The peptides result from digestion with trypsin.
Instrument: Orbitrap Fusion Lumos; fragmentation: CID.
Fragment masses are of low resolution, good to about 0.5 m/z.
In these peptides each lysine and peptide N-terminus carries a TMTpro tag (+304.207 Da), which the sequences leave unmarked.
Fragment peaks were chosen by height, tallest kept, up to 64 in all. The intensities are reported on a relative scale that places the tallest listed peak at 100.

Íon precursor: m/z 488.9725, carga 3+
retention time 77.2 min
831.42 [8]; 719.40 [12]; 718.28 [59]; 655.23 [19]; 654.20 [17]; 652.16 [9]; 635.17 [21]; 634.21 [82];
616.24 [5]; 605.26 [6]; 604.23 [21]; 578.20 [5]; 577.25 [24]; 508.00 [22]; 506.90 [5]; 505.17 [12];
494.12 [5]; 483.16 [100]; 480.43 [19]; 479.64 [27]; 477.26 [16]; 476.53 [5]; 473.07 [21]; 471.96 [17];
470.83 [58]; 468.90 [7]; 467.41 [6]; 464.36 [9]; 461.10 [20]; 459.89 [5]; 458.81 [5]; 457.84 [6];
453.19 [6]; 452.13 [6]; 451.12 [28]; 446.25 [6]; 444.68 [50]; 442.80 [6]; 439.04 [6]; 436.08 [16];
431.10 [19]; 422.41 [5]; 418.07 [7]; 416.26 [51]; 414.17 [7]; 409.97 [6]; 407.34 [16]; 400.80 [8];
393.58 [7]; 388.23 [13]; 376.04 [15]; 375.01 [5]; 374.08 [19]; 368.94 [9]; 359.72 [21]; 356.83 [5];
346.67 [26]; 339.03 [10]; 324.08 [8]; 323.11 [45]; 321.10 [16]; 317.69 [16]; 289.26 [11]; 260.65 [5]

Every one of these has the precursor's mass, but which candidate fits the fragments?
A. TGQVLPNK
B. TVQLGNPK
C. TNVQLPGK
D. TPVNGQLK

Answer: C

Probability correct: 90%
Fragment annotation: y1 at 451.12, y4 at 718.28, y4(2+) at 359.72, y6(2+) at 473.07, b4(2+) at 374.08, y2 or b7(2+) at 508.00, precursor-18(3+) at 483.16, y1 13C at 452.13, y4 13C at 719.40